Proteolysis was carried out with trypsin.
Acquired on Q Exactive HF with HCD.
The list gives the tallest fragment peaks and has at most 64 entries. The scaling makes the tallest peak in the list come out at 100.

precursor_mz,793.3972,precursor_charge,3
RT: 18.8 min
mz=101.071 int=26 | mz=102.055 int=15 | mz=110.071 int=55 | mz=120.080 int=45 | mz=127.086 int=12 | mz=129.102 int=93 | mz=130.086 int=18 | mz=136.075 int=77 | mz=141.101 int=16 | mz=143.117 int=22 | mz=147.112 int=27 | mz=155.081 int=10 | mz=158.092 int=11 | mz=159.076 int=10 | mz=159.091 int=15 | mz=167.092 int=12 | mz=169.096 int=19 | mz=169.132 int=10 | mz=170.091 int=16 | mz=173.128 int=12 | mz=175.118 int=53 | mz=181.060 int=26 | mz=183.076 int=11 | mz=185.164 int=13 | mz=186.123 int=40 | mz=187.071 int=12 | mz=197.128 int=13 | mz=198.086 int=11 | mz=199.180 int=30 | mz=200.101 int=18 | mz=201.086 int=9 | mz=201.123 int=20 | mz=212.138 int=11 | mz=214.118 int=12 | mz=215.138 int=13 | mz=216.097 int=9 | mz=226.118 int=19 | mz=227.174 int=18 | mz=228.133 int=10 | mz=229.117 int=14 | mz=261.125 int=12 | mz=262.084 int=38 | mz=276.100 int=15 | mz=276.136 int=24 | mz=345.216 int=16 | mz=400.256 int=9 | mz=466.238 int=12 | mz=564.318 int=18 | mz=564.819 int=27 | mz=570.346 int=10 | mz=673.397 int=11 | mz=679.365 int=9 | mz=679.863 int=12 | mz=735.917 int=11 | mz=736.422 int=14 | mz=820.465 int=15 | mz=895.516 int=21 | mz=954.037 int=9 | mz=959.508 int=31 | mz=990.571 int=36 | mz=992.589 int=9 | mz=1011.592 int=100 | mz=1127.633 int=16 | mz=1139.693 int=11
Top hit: NM[Oxidation]M[Oxidation]GAEELALMKPGSILINASR, 35%; NM[Oxidation]MGAEELALM[Oxidation]KPGSILINASR, 25%
These differ only in where the modification sits.
Observed mass: 2377.170 Da
Labelled peaks, assuming the first: 175.118: y1, 673.397: y6, 735.917: y14^2, 262.084: b2, 158.092: y1-17, 198.086: b2-64, 102.055: E immonium, 736.422: y14^2 isotope